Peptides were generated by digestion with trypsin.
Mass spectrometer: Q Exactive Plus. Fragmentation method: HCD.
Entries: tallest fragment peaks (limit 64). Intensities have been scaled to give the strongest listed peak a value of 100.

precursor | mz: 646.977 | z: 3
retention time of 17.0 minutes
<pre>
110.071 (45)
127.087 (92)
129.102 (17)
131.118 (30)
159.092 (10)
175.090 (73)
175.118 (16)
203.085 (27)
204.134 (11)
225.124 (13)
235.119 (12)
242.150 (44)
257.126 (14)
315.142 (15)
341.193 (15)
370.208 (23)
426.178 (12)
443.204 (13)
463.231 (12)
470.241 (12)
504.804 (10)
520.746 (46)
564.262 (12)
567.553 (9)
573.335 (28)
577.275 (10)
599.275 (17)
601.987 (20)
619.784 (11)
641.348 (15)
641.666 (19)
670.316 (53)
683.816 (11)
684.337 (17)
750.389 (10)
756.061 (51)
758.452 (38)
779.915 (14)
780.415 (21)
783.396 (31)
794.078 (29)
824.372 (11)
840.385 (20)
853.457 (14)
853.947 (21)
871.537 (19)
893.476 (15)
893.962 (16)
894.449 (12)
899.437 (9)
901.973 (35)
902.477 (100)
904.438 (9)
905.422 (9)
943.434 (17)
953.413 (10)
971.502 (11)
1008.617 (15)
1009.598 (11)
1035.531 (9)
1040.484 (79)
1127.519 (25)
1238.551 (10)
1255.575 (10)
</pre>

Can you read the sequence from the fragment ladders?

In neutral form, the 3+ precursor at m/z 646.977 has a mass of 1937.909 Da.

y ions, from the C-terminus, starting at water plus a proton (19.018):
y2 204.134: +185.116 = possibly G + K
y3 341.193: +137.059 = H
y4 470.241: +129.048 = E
y5 599.275: +129.034 = E
y6 670.316: +71.041 = A
y7 783.396: +113.080 = L/I
y8 943.434: +160.038 = C(+57.02)
y9 1040.484: +97.050 = P
y10 1127.519: +87.035 = S
y11 1255.575: +128.056 = Q
The last y ion falls 683.34 short of MH+, which corresponds to residues left unassigned

b series (read from the N-terminus; start 1.007, a proton):
b2 242.150: +241.143 = possibly L/I + Q
b3 370.208: +128.058 = Q
b? 899.437: +529.229 = residues left unassigned

Between the cleavages of b 370.208 and y 1255.575, by the precursor mass: 314.14 = possibly Q + W

Reading, N- to C-terminus: <241.143>Q<314.14>QSPC(cam)LAEEH<185.116> (unresolved stretches are given as masses). Read L as L or I.

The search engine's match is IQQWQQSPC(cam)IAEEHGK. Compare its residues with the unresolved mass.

Gap 241.143 -> IQ (241.143)
Gap 314.14 -> WQ (314.138)
Gap 185.116 -> GK (185.116)
Whole peptide: calculated 1937.905 Da, measured 1937.909.

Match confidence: very strong
Annotation: 110.071 -> imm H, 129.102 -> y1-H2O, 159.092 -> imm W, 204.134 -> y2, 225.124 -> b2-NH3, 242.150 -> b2, 341.193 -> y3, 370.208 -> b3, 443.204 -> internal QQW, 470.241 -> y4, 520.746 -> y9(2+), 564.262 -> y10(2+), 599.275 -> y5, 619.784 -> y11-NH3(2+), 670.316 -> y6, 783.396 -> y7, 840.385 -> y14-H2O(2+), 899.437 -> b7, 943.434 -> y8, 1040.484 -> y9, 1127.519 -> y10, 1238.551 -> y11-NH3, 1255.575 -> y11